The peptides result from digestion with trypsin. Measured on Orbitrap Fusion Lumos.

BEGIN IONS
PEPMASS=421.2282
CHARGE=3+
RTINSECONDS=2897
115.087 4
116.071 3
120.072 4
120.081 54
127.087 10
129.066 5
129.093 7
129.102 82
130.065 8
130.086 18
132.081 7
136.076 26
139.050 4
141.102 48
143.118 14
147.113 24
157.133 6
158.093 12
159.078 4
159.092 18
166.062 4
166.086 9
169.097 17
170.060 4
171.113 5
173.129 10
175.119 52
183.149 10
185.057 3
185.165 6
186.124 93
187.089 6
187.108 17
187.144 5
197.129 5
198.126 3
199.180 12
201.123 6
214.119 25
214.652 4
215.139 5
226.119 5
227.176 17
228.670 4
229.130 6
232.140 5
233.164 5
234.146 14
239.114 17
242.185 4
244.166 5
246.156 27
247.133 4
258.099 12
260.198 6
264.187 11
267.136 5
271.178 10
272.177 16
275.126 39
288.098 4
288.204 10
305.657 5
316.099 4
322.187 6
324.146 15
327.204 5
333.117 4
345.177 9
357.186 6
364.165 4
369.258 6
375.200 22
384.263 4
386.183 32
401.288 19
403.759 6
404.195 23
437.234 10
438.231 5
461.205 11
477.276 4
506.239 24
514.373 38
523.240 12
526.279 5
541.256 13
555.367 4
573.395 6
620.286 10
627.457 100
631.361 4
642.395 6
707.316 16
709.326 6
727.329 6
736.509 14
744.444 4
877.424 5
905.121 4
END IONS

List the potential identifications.
AGKKAVSNMEAR
ID confidence: high, 99%

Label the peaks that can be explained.
120.08 is b3-18^2+; 129.07 is b2; 158.09 is y1-17; 175.12 is y1; 229.13 is y2-17; 246.16 is y2; 357.19 is y3-18; 375.20 is y3; 506.24 is y4; 555.37 is b6; 620.29 is y5; 642.40 is b7; 707.32 is y6; 877.42 is y8

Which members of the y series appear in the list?
y1, y2, y3, y4, y5, y6 and y8.

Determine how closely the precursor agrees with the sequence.
Error +1.5 ppm vs. calculated m/z 421.2276.